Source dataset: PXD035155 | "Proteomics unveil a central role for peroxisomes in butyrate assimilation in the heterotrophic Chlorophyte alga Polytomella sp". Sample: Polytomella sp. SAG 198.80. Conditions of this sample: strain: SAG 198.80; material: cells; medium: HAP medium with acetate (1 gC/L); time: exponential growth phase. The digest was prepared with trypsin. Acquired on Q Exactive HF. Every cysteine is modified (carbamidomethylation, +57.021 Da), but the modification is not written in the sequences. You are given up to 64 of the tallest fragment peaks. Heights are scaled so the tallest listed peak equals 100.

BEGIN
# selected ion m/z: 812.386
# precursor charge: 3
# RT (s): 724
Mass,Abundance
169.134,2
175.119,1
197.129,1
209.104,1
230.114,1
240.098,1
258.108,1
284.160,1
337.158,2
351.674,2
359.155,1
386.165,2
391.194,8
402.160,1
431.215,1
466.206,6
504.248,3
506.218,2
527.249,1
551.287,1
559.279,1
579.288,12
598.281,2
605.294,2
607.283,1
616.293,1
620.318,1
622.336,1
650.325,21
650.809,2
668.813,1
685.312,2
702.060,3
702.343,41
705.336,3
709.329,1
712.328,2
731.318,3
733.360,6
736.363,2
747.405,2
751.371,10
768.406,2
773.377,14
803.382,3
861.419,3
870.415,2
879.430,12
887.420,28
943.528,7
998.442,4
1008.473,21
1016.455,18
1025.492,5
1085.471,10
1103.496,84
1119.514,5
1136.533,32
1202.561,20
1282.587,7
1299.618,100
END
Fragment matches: y1 +R (175.12), y3 +SE (391.19), y4 +D (506.22), y5 +V (605.29), y6 +P (702.34), y6^2 (351.67), y7 +A (773.38), y8 +N (887.42), y9 +E (1016.46), y10 +S (1103.50), y11 +V (1202.56), y12 +P (1299.62), b2 +AH (209.10), b3 +Q (337.16), b4 +E (466.21), b5 +L (579.29), b6 +A (650.33), b7 +T (751.37), b8 +Q (879.43), b9 +E (1008.47), b10 +Q (1136.53), y6-NH3 (685.31), y12-NH3 (1282.59), y13-H2O^2 (705.34), b7-H2O (733.36), b8-H2O (861.42), b8-H2O^2 (431.22), b10-NH3 (1119.51), internal PV-CO (169.13), internal PV (197.13), internal TQ (230.11), internal QE-H2O (240.10), internal QE (258.11), internal PVS (284.16), internal TQE (359.16), internal QEQ (386.17), internal SENA (402.16), internal PVSEN (527.25), internal PVSENA (598.28)
Match: AHQELATQEQPVSENAPVDSER
Confidence in the match: 99%
Modifications: none
Molecular formula: C100H159N31O40
Share of listed intensity explained: 89%
Stretches of unproven order: A1-H2, S20-E21